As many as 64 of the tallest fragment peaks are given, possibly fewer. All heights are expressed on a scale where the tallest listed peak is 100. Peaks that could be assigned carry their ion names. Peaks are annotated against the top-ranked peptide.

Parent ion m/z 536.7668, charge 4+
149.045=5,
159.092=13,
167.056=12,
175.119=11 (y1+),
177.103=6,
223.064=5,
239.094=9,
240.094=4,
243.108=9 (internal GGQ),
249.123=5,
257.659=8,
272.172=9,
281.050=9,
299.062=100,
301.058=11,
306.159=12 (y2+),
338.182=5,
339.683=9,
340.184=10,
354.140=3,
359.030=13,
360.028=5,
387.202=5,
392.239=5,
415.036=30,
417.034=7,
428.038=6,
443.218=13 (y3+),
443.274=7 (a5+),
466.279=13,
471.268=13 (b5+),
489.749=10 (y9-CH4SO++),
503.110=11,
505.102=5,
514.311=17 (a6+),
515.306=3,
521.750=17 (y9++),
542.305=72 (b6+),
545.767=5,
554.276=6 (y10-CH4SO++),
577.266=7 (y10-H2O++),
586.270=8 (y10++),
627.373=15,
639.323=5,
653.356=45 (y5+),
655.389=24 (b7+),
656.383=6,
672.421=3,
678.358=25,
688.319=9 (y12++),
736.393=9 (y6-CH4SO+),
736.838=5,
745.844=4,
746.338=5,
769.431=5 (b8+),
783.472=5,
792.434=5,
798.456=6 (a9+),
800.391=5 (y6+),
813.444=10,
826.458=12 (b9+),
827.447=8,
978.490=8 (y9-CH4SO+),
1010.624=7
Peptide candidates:
#1 ARSGVAINGFEGGQM[Oxidation]PLHMR | almost certain, 99%
Formula: C90H146N30O27S2 | Theoretical neutral mass: 2143.0415 Da | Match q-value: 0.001 | Residues the ladder does not order: A1-V5, G12-Q14, P16-L17

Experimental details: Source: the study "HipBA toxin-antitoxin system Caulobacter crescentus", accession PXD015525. The material is from Caulobacter vibrioides NA1000. Enzyme: trypsin. The peptide ions were fragmented by HCD; the mass spectrometer was Q Exactive.